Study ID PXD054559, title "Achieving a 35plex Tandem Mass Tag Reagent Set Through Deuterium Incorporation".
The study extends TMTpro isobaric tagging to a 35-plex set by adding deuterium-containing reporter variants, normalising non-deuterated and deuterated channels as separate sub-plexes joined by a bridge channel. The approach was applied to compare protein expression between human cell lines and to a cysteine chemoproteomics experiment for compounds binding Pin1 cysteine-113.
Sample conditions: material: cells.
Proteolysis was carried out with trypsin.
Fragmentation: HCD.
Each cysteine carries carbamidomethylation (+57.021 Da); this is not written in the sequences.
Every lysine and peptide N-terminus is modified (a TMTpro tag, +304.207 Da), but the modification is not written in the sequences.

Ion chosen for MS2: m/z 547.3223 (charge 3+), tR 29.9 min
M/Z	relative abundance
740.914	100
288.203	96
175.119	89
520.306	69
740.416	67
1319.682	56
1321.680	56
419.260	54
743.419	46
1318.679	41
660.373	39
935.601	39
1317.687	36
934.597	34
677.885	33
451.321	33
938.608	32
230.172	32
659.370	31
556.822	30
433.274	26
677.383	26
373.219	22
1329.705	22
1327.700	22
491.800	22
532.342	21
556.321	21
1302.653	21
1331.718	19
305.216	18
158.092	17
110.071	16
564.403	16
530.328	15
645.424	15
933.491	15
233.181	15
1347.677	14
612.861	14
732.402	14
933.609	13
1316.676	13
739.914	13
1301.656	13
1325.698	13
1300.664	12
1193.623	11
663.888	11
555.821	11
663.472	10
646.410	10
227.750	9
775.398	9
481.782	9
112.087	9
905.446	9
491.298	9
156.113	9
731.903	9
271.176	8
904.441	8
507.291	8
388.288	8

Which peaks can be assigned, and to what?
y2 288.203, y1 175.119, y5 659.370, cleaved tag 305.216, y1-NH3 158.092, y4 530.328, b4^2+ 555.821, immonium R-NH3 112.087, b3^2+ 491.298, y2-NH3 271.176

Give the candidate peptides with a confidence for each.
KEDELELR
P(correct): 95%